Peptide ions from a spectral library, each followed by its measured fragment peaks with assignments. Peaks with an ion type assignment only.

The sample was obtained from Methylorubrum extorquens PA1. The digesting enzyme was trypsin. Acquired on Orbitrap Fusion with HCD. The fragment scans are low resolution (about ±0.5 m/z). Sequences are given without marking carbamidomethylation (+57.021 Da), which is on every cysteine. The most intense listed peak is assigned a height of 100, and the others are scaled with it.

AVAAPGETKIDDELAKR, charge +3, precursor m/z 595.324
143.1,28 a_2; 171.2,26 b_2; 175.2,5 y_1; 242.1,24 b_3; 313.2,8 b_4;
374.2,4 y_3; 487.2,3 y_4; 491.3,38 y_13 3+; 544.4,7 y_9 2+; 616.5,5 y_5;
687.9,5 y_12 2+; 727.5,9 y_13-H2O 2+; 736.7,100 y_13 2+; 772.0,19 y_14 2+; 807.4,40 y_15 2+;
846.6,10 y_7; 959.6,6 y_8; 960.5,3 y_8 iso1; 1188.7,6 y_10; 1374.9,3 y_12
Est. probability: 99%

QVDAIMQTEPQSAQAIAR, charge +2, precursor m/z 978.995
175.1,4 y_1; 200.1,17 a_2; 228.1,11 b_2; 246.0,12 y_2; 325.2,6 b_3-H2O;
326.1,13 b_3-NH3; 343.1,10 b_3; 359.3,7 y_3; 396.2,11 b_4-H2O; 397.2,36 b_4-NH3;
414.3,38 b_4; 430.3,10 y_4; 499.2,10 a_5; 509.3,7 b_5-H2O; 510.2,24 b_5-NH3;
511.2,8 b_5-NH3 iso1; 527.4,24 b_5; 558.3,9 y_5; 629.5,9 y_6; 641.4,17 b_6-NH3 or y_12-H2O 2+;
658.5,11 b_6; 768.4,9 b_7-H2O; 870.5,7 b_8-NH3; 924.5,4 y_9-NH3; 941.6,100 y_9;
942.6,15 y_9 iso1; 970.2,36 precursor-H2O 2+; 1070.6,24 y_10; 1071.5,7 y_10 iso1; 1171.6,37 y_11;
1172.7,14 y_11 iso1; 1281.7,7 y_12-H2O; 1282.8,6 y_12-H2O iso1; 1299.7,21 y_12; 1412.8,4 y_13-H2O;
1430.8,30 y_13; 1431.8,8 y_13 iso1; 1543.8,7 y_14; 1730.0,4 y_16
Est. probability: 99%